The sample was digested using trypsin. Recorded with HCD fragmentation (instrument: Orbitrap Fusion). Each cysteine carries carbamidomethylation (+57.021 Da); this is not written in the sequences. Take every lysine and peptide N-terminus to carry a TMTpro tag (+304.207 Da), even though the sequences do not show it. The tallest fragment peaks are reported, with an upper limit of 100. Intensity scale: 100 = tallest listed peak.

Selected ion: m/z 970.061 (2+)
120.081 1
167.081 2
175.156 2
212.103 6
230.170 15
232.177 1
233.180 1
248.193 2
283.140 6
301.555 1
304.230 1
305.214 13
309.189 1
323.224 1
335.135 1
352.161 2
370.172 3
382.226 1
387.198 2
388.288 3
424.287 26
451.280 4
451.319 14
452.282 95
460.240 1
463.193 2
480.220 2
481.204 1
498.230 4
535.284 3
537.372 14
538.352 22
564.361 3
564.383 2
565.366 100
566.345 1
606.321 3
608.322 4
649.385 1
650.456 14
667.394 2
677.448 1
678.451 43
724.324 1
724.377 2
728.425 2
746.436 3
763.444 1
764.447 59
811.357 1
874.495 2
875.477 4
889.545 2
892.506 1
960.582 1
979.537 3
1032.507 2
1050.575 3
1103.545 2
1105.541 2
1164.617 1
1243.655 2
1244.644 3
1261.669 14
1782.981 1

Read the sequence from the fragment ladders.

The precursor has m/z 970.061 and charge 2+, which gives a neutral mass of 1938.107 Da.

y series, C-terminal end first, starting from the mass of water plus a proton (19.018):
y1 451.319: +432.301 = K(+304.21)
y2 538.352: +87.033 = S
y3 667.394: +129.042 = E
y4 764.447: +97.053 = P
y5 892.506: +128.059 = Q
y6 979.537: +87.031 = S
y7 1050.575: +71.038 = A
y8 1164.617: +114.042 = N
y9 1261.669: +97.052 = P
From the end of the y ladder to the whole peptide (MH+): 677.45 = a gap, not read here

b series, N-terminal residue first, counted from a proton (1.007):
b1 452.282: +451.275 = F with the terminal +304.21
b2 565.366: +113.084 = L/I
b3 678.451: +113.085 = L/I
b5 889.545: +211.094 = a gap consistent with N + P
b6 960.582: +71.037 = A

Match: FLIPNASQPESK, calculated mass 1938.107 Da. These steps cannot tell L from I.

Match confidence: 0.99
Assigned peaks:
y1 451.319
y2 538.352
y3 667.394
y4 764.447
y5 892.506
y6 979.537
y7 1050.575
y8 1164.617
y9 1261.669
b1 452.282
b2 565.366
b3 678.451
b5 889.545
b6 960.582
y3-H2O 649.385
y4-H2O 746.436
y5-H2O 874.495
y5-NH3 875.477
y9-H2O 1243.655
y9-NH3 1244.644
a1 424.287
a2 537.372
a3 650.456
int. PN 212.103
int. PNA 283.140
int. PNAS 370.172
int. PNASQ 498.230
F immonium 120.081
cleaved tag 305.214